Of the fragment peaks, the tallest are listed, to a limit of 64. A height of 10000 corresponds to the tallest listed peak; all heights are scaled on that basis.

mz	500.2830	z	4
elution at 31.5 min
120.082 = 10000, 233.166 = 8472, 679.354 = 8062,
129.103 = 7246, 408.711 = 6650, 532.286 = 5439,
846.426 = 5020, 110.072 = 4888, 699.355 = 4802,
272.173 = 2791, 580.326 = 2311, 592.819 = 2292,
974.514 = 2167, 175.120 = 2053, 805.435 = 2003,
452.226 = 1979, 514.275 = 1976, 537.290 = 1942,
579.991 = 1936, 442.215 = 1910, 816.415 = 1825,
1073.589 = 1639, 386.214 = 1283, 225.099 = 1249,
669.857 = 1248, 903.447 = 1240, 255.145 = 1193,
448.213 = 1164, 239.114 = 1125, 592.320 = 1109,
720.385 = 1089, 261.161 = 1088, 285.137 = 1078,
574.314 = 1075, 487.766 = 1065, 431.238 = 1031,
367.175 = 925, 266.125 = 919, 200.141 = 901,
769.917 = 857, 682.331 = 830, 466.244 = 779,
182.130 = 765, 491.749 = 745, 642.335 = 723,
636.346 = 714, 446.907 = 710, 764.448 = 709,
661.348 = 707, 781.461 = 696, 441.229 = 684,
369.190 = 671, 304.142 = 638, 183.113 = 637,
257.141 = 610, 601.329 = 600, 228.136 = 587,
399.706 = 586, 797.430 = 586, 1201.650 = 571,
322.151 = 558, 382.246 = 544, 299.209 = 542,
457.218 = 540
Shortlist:
* FIKAVTHQVKFGQQNPR: 0.99
Elemental formula: C91H144N28O23
Matched intensity: 58%
Source protein: Zinc finger CCCH domain-containing protein 15 (ZC3H15, Q8WU90)
Protein positions: 42-58
Protein's organism: Homo sapiens
Neutral mass: 1997.103 Da
Annotated peaks:
imm. F: 120.082
a2: 233.166
y7: 846.426
imm. H: 110.072
y6: 699.355
y2: 272.173
y15^3 isotope: 580.326
y10-NH3^2: 592.819
y8: 974.514
y1: 175.120
y14^2: 805.435
y4: 514.275
y15^3: 579.991
y9: 1073.589
y3: 386.214
y11^2: 669.857
y2-NH3: 255.145
int. TH: 239.114
y12^2: 720.385
b2: 261.161
y8^2: 487.766
int. THQ: 367.175
int. HQ: 266.125
int. KA: 200.141
y13^2: 769.917
y6-NH3: 682.331
int. VTHQ: 466.244
y5: 642.335
y11^3: 446.907
y11-NH3^2: 661.348
y3-NH3: 369.190
y10^2: 601.329
int. QV: 228.136
y10: 1201.650
int. KAV: 299.209

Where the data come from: The sample was obtained from Homo sapiens. Peptides were produced with trypsin as the protease. Fragmentation was done with HCD.